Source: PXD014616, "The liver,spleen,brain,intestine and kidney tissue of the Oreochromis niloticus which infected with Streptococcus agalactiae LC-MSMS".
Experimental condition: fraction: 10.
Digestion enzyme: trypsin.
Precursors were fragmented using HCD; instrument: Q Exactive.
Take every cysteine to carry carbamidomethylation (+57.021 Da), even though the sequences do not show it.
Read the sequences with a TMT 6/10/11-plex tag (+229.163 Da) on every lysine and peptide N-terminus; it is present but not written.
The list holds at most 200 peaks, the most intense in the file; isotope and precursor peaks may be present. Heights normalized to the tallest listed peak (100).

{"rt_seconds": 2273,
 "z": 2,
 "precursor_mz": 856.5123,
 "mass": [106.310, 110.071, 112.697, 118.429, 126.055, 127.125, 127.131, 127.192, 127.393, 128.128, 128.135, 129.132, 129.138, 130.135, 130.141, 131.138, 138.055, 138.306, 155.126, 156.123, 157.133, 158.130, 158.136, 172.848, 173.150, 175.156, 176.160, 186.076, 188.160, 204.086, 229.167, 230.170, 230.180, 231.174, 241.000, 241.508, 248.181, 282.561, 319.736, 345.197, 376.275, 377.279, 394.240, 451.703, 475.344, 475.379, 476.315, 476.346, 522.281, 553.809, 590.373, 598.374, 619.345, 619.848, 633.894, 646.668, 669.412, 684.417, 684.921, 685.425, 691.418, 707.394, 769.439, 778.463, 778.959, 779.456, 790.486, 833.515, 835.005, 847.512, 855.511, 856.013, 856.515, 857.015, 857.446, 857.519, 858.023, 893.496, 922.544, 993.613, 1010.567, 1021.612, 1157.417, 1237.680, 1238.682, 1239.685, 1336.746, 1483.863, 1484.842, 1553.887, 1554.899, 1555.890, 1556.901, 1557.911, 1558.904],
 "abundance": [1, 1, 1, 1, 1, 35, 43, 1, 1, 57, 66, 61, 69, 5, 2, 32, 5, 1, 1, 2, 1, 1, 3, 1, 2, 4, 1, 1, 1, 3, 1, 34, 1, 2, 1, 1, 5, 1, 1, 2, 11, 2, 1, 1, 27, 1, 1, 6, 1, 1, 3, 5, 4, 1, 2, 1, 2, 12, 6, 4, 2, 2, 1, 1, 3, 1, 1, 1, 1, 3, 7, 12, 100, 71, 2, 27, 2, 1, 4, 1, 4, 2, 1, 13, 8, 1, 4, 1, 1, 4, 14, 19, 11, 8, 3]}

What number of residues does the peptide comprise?
The peptide is 9 residues long.

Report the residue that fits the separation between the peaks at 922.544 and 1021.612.
The spacing comes out at 99.068. That corresponds to valine (V), residue mass 99.068.

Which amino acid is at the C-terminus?
It is lysine (K).

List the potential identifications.
DKGYVTDVK
Match confidence: very strong, 99%
Competing matches: none close

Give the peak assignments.
127.125 is tag reporter; 127.131 is tag reporter; 128.128 is tag reporter; 128.135 is tag reporter; 129.132 is tag reporter; 129.138 is tag reporter; 130.135 is tag reporter; 130.141 is tag reporter; 131.138 is tag reporter; 230.170 is whole tag; 231.174 is whole tag 13C; 345.197 is b1; 376.275 is y1; 377.279 is y1 13C; 475.344 is y2; 476.346 is y2 13C; 590.373 is y3; 619.345 is b7²⁺; 619.848 is b7²⁺ 13C; 684.417 is y8²⁺; 684.921 is y8²⁺ 13C; 685.425 is y8²⁺ 13C2; 691.418 is y4; 790.486 is y5; 847.512 is precursor-H2O²⁺; 856.515 is precursor²⁺; 857.015 is precursor²⁺ 13C; 857.519 is precursor²⁺ 13C2; 858.023 is precursor²⁺ 13C3; 922.544 is b4; 993.613 is a5; 1010.567 is y7; 1021.612 is b5; 1237.680 is b7; 1238.682 is b7 13C; 1239.685 is b7 13C2; 1336.746 is b8

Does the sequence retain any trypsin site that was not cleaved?
1 left uncut: after K2.

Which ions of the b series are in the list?
b1, b4, b5, b7 and b8.